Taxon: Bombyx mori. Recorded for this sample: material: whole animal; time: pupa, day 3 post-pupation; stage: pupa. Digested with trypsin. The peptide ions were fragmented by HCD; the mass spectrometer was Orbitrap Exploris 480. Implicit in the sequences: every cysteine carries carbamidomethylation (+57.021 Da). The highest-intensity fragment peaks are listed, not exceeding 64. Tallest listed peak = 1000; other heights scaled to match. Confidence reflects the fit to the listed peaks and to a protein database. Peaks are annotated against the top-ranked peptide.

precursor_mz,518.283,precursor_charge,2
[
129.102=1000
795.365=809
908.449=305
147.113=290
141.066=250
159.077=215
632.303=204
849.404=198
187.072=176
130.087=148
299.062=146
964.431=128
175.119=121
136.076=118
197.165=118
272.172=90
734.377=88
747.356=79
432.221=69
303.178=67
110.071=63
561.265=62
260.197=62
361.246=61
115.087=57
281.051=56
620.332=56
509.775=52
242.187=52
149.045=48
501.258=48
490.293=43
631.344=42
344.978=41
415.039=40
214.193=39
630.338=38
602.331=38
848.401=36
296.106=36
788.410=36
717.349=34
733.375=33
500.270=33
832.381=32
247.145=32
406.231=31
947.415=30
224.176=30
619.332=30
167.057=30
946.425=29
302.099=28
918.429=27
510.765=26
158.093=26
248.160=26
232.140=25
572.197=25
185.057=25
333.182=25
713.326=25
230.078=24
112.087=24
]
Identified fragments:
112.087 → imm. R-NH3
129.102 → y1-H2O
130.087 → y1-NH3
147.113 → y1
248.160 → y2
406.231 → y4
509.775 → parent-NH3²⁺
630.338 → b5
631.344 → y6
788.410 → b7
Best candidate: RFTPQTGTK, probability 90%
PTMs: none
Chemical formula: C45H74N14O14
Share of listed intensity explained: 27%
Bond coverage: 4 of 8
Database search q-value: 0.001
Source protein: A-kinase anchor protein 2 C-terminal domain-containing protein (A0A8R2C5W2)
Taxon: Bombyx mori
Precursor neutral mass: 1034.551 Da
Stretches of unproven order: R1-T3, P4-Q5, T6-G7
Likely interfering peptide: ADDNEETIK (2+), giving b2 187.072, y2 260.197, b3 302.099, y3 361.246, y5 619.332, y6 733.375, y7 848.401